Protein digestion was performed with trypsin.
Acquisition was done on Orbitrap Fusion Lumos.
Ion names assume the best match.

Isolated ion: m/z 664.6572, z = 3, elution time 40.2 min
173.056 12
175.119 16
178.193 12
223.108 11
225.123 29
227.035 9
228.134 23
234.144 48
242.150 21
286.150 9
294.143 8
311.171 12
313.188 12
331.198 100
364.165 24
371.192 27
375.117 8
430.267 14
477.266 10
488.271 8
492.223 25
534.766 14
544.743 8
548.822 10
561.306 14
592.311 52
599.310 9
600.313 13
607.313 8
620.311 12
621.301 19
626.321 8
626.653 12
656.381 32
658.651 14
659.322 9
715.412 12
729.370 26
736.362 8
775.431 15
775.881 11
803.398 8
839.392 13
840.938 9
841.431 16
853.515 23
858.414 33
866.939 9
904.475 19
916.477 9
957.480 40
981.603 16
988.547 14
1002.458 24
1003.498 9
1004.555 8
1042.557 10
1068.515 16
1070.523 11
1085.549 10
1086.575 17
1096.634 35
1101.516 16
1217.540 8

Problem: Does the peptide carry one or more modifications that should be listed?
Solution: Yes. Modification list: deamidation on N1.

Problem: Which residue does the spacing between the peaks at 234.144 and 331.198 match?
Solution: Difference 97.054, in line with proline (P) (residue mass 97.053).

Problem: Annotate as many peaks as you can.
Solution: 234.144 (y(2)) | 331.198 (y(3)) | 430.267 (y(4)) | 561.306 (y(5)) | 775.431 (y(7)) | 904.475 (y(8)) | 866.939 (y(15)++) | 173.056 (b(2)) | 375.117 (b(4)) | 544.743 (b(10)++) | 1217.540 (b(11)) | 313.188 (y(3)-H2O) | 656.381 (y(6)-H2O) | 858.414 (y(15)-NH3++) | 658.651 (precursor-H2O+++)

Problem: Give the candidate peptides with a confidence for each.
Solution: N(+0.98)GSDDQDKKVETLMVPSK
Confidence: very likely, 95%
Next best: none close

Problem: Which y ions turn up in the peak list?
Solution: y2, y3, y4, y5, y7, y8 and y15.